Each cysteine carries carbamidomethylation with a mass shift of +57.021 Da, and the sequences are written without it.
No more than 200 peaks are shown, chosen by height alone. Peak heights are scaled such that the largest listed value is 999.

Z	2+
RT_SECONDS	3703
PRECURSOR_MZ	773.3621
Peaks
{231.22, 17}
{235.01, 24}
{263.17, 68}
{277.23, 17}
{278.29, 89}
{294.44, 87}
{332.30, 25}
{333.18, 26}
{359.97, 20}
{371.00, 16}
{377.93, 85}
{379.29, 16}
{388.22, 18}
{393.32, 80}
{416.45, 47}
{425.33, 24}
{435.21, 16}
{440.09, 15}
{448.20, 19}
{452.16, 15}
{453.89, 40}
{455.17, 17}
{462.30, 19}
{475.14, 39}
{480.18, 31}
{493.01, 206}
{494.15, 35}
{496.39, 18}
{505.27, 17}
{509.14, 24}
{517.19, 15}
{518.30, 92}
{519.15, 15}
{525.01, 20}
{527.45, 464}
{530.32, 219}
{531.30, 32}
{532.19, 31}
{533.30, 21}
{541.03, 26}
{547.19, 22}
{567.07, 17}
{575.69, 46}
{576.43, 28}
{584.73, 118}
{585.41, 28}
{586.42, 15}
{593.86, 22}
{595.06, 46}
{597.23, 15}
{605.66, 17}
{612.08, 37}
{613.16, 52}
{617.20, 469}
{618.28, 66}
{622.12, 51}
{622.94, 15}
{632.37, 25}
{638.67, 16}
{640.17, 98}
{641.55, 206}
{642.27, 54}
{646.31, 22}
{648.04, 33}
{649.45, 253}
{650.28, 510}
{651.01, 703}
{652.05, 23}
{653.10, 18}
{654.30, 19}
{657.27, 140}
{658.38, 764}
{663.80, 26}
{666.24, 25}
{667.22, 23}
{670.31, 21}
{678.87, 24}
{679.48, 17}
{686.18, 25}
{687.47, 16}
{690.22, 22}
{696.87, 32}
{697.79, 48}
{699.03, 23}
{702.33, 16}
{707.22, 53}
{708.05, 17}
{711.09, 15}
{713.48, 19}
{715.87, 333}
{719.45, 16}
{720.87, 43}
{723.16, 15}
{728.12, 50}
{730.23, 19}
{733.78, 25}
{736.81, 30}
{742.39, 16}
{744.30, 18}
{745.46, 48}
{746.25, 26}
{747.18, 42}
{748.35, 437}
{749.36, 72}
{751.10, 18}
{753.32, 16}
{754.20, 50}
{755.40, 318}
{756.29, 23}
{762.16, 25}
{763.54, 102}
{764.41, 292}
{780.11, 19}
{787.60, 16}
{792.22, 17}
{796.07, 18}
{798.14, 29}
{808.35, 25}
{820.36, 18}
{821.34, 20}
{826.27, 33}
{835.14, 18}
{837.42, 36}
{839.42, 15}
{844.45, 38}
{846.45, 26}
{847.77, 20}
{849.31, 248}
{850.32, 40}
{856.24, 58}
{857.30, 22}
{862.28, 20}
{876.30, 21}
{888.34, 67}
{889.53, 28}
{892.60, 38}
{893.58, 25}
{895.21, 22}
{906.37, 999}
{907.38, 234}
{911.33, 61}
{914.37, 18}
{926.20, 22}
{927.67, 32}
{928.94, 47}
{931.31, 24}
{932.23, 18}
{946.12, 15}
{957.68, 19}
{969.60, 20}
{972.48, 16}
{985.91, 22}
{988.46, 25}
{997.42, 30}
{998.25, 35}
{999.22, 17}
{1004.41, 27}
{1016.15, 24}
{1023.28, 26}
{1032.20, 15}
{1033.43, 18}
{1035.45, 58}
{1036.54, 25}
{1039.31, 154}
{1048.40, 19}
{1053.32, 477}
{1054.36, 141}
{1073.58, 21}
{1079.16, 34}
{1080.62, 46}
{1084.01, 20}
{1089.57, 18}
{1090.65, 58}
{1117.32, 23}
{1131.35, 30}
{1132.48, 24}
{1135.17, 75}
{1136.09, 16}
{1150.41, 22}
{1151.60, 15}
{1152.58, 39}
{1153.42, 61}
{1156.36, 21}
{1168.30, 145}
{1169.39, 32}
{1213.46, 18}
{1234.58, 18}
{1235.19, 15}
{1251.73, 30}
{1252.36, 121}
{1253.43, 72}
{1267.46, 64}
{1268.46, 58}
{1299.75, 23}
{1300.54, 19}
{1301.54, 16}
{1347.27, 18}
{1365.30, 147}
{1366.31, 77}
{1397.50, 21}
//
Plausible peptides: {"DDFDFGTMSHVIR[Label:13C(6)]": "99%"}
Mods: a heavy SILAC label on R13
Elemental formula: C61[13C]6H98N18O22S
Theoretical neutral mass: 1544.7025 Da
Mass error: +4.6 ppm
Explained intensity: 54%
Bond coverage: 12 of 12
Protein: NAD(P) transhydrogenase, mitochondrial (Nnt, Q61941)
Residues: 412-424
Observed mass: 1544.710 Da
Order taken from the database: none
Peak annotations:
  359.97 b3-H2O
  377.93 b3
  393.32 y3
  493.01 b4
  494.15 b4 13C
  518.30 y9-H2O^2+
  527.45 y9^2+
  530.32 y4
  531.30 y4 13C
  584.73 y10^2+
  612.08 a5
  617.20 y5
  618.28 y5 13C
  622.12 b5-H2O
  622.94 b5-H2O 13C
  640.17 b5
  649.45 y11-H2O^2+
  658.38 y11^2+
  715.87 y12^2+
  748.35 y6
  749.36 y6 13C
  764.41 precursor-H2O^2+
  798.14 b7
  849.31 y7
  850.32 y7 13C
  888.34 y8-H2O
  889.53 y8-H2O 13C
  906.37 y8
  907.38 y8 13C
  998.25 b9-H2O
  999.22 b9-H2O 13C
  1016.15 b9
  1035.45 y9-H2O
  1036.54 y9-H2O 13C
  1053.32 y9
  1054.36 y9 13C
  1150.41 y10-H2O
  1151.60 y10-H2O 13C
  1153.42 b10
  1168.30 y10
  1169.39 y10 13C
  1252.36 b11
  1253.43 b11 13C
  1365.30 b12
  1366.31 b12 13C

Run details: Source organism: Mus musculus. The study asks which proteins are induced by TGFβ in the mouse pituitary cell line TtT/GF, which has folliculostellate and pericyte-like properties. SILAC was used: vehicle-treated cells in light medium were mixed with heavy-labelled cells treated with TGFβ or with the TGFβ receptor I inhibitor SB431542, in three experiments, with fractionated samples measured twice. The sample: strain: TtT/GF; material: cultured cells; silac mix: vehicle (light) and SB431542 TGFβ receptor I inhibitor (heavy); fraction: fraction 2. The protease here was trypsin. Tandem mass spectra were obtained on LTQ Orbitrap. Fragments were measured at unit resolution, so match them within 0.5 m/z.